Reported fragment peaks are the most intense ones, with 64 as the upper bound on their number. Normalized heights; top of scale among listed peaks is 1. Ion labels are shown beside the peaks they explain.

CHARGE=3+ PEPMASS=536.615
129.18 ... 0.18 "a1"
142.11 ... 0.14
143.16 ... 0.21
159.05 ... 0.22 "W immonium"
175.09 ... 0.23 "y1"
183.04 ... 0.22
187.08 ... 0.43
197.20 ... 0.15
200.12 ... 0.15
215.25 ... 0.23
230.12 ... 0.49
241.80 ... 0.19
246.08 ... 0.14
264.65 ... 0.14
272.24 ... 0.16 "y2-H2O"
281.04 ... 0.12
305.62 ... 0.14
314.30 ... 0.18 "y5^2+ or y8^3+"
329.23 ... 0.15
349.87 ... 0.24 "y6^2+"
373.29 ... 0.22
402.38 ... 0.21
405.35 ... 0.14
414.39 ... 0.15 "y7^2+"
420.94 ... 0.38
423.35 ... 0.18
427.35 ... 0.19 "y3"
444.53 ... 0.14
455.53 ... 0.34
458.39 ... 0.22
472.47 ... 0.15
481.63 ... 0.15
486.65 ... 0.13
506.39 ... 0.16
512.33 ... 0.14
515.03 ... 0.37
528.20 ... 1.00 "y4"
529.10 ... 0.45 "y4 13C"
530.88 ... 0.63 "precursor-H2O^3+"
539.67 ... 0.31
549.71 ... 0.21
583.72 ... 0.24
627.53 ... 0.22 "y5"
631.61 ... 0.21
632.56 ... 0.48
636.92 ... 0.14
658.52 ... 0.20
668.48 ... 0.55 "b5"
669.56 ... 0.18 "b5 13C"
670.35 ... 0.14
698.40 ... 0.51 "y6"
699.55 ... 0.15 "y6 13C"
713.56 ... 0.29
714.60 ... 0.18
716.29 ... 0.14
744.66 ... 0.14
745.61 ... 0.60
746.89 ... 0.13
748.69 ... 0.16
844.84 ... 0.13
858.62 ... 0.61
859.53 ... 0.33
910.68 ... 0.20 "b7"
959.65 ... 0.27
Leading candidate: RWPVEIEAVTHDR
Confidence in the match: 99%
PTMs: none
Molecular formula: C71H110N22O21
Calculated mass: 1606.8216 Da
Matched intensity: 34%
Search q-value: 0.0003
Measured neutral mass: 1606.823 Da
Stretches of unproven order: R1-E5, H11-D12

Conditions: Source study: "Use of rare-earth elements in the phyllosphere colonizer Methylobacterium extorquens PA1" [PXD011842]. This sample is of Methylorubrum extorquens PA1 origin. The sample: strain: PA1; material: bacterial cells. Proteins were cut into peptides with trypsin. The instrument in this experiment was Orbitrap Fusion; ions were fragmented by HCD. Fragment m/z values are accurate only to about 0.5.